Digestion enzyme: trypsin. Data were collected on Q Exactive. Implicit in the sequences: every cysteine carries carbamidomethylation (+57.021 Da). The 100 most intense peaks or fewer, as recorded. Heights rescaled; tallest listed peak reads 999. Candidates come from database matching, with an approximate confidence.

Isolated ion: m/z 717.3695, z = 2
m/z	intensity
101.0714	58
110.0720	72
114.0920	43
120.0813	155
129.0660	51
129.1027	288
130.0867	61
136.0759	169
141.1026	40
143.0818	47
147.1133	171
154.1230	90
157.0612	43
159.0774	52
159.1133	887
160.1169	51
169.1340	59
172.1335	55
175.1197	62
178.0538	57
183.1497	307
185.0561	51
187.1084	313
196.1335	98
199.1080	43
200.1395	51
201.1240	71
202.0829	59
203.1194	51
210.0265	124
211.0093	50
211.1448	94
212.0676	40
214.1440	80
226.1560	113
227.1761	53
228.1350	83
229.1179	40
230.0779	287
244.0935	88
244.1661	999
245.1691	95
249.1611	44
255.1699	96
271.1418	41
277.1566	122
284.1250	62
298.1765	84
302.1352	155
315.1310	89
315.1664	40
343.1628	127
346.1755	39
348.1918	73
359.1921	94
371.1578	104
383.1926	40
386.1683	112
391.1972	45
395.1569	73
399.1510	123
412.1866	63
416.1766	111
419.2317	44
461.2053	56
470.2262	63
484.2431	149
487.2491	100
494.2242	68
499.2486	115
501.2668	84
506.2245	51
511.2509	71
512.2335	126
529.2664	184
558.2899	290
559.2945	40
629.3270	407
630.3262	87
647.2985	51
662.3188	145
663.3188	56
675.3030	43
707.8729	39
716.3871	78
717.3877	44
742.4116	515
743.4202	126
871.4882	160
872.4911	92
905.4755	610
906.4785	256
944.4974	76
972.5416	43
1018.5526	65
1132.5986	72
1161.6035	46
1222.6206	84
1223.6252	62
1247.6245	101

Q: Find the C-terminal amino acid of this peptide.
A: Lysine [K].

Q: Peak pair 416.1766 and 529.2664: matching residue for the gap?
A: The gap equals 113.0898 and corresponds to leucine or isoleucine (L/I), which has a residue mass of 113.0841.

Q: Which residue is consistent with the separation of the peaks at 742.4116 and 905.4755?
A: For a gap of 163.0639, the match is tyrosine (Y), with residue mass 163.0633.

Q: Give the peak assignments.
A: 244.1661 = y2, 159.1133 = a2, 905.4755 = y8, 742.4116 = y7, 629.3270 = y6, 187.1084 = b2, 558.2899 = y5, 129.1027 = y1-H2O, 230.0779 = int(DN), 906.4785 = y8 isotope, 529.2664 = b5, 147.1133 = y1, 136.0759 = Imm-Y, 302.1352 = b3, 343.1628 = int(DNL), 512.2335 = b5-NH3, 743.4202 = y7 isotope, 399.1510 = b4-NH3, 277.1566 = int(LY), 226.1560 = y2-H2O, 386.1683 = int(AAQD), 416.1766 = b4, 1247.6245 = y11, 487.2491 = y4, 245.1691 = y2 isotope, 359.1921 = y3, 315.1310 = int(AQD), 244.0935 = int(QD), 630.3262 = y6 isotope, 501.2668 = y9-NH3++, 228.1350 = int(NL), 348.1918 = int(YLA), 1132.5986 = y10, 511.2509 = b5-H2O, 1018.5526 = y9, 412.1866 = int(AQDP), 470.2262 = y4-NH3, 284.1250 = b3-H2O, 130.0867 = y1-NH3, 202.0829 = int(DN-CO), 101.0714 = Imm-Q, 200.1395 = int(NL-CO), 160.1169 = a2 isotope, 506.2245 = int(DNLY), 143.0818 = int(AA), 391.1972 = int(NLY), 249.1611 = int(LY-CO), 419.2317 = int(YLAA), 675.3030 = b6-NH3, 271.1418 = int(AAQ), 559.2945 = y5 isotope, 315.1664 = y6++

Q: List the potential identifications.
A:
1. SVDNLYLAAQDPK: 0.99